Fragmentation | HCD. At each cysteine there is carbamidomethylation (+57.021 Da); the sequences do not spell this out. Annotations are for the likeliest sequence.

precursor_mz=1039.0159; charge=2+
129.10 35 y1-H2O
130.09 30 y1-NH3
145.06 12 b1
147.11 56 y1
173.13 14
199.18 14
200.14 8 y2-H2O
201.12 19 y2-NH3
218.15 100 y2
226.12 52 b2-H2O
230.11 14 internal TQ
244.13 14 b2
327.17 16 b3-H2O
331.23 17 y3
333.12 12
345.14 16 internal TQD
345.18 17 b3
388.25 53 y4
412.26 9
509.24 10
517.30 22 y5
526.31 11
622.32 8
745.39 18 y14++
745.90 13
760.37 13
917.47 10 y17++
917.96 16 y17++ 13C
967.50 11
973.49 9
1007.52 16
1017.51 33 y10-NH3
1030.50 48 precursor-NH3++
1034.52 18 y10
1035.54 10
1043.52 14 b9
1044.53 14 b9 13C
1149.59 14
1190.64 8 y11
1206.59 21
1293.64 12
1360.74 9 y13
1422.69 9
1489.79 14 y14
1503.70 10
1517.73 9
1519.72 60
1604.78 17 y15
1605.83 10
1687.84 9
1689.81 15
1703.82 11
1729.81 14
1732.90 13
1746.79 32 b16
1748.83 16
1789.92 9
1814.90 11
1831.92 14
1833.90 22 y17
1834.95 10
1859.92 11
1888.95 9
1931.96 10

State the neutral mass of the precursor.
2076.017 Da [(m/z − 1.00728) × 2].

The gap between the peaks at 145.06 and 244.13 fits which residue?
Delta = 99.07; match: valine (V) (residue mass 99.07).

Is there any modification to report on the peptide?
The answer is yes: carbamylation on the N-terminus.

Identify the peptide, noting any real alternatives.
{"(carb)-TVTQDEGIRPSTTMEGLAK": "99%"}

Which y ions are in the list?
y1, y2, y3, y4, y5, y10, y11, y13, y14, y15 and y17.

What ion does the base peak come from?
Ion: y2. m/z: 218.15. Corresponds to the last 2 residues (AK), charge 1+.